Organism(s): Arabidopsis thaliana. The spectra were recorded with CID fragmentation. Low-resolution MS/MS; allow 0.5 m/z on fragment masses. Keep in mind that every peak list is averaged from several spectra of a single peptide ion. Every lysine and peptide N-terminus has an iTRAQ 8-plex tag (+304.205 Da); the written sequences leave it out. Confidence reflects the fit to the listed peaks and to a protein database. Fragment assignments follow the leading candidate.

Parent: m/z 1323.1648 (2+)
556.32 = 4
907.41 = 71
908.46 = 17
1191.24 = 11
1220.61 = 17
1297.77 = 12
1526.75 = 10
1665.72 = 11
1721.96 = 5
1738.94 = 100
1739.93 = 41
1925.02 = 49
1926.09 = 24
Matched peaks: y8 (907.41) | y11 (1220.61) | y15 (1665.72) | b9 (1297.77) | b11 (1526.75) | b13 (1738.94) | b14 (1925.02) | b13-NH3 (1721.96) | y8+i (908.46) | b13+i (1739.93) | b14+i (1926.09)
ID: TFNEALDTTQTVIWNGPMGVF, very likely
Modifications: only the fixed ones